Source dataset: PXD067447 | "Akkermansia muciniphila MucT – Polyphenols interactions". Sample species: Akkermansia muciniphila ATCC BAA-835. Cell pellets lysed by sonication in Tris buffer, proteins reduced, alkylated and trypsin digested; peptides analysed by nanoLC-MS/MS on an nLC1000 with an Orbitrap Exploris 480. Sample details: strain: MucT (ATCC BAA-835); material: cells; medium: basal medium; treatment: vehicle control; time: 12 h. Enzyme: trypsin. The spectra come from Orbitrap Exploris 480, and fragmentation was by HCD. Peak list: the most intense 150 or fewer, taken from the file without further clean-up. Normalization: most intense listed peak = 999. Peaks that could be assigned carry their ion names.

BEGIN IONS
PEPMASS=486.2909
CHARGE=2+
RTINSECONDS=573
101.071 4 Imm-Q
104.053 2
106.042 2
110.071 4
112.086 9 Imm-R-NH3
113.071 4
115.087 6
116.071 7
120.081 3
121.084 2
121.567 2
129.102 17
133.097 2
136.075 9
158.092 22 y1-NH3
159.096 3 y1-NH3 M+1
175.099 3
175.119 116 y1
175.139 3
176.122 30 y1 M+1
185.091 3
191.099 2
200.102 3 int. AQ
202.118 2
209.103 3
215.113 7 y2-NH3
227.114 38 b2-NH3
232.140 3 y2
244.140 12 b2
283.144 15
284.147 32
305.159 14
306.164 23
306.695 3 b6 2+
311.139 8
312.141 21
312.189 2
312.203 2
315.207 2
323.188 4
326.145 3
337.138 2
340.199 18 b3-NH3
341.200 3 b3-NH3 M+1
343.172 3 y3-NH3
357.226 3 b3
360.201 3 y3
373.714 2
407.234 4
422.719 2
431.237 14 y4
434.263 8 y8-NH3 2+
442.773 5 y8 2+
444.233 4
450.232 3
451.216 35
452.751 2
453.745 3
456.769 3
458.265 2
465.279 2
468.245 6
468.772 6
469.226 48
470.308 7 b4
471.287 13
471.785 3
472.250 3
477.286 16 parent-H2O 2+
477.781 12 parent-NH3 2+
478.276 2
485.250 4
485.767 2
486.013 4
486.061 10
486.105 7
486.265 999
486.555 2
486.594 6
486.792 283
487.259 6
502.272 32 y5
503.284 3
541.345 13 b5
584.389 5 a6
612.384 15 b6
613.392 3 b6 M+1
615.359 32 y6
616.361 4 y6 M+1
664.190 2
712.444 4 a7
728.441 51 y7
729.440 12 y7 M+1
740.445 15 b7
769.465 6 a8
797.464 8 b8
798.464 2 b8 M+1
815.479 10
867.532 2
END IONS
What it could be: {"SRLLAAQGR": "confident"}
Modifications: none
Monoisotopic mass: 970.5672 Da
Error: +0.0 ppm
Intensity explained: 24%
Bond coverage: 8 of 8
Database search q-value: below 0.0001
From protein: Tetratricopeptide TPR_2 repeat protein (Amuc_1716, B2UMH8)